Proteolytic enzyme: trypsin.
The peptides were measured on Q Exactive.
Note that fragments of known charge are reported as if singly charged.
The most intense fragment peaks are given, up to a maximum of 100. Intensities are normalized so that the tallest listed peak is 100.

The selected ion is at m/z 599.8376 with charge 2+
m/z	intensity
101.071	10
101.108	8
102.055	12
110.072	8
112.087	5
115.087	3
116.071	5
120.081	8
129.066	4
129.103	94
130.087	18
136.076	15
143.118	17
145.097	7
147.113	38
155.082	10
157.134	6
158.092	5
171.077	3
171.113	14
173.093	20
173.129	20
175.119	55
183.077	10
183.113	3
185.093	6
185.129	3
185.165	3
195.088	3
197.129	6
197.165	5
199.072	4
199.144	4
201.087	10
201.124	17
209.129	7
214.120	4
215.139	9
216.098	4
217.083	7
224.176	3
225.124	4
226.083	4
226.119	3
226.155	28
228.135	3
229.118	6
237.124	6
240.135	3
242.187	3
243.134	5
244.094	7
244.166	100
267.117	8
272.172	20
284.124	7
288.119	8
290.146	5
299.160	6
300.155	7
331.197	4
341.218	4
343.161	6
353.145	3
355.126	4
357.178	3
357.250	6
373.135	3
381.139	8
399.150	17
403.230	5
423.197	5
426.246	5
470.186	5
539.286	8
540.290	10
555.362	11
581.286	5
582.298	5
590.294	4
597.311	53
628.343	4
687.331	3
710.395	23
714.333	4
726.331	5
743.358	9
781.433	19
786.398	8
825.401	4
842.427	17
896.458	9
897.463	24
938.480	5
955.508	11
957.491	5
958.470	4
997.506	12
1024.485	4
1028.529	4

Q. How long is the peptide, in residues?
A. Residues: 10.

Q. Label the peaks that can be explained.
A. 147.113: y1 +K; 244.166: y2 +P; 357.250: y3 +I; 957.491: y8; 242.187: b2 +KL; 743.358: b6; 842.427: b7 +V; 955.508: b8 +I; 129.103: y1-H2O; 130.087: y1-NH3; 226.155: y2-H2O; 224.176: b2-H2O; 726.331: b6-NH3; 825.401: b7-NH3; 938.480: b8-NH3; 101.108: a1; 343.161: internal NEV; 355.126: internal EEN-H2O; 373.135: internal EEN; 102.055: immonium E

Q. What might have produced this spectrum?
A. KLEENEVIPK
How sure: very high
Other contenders: nothing close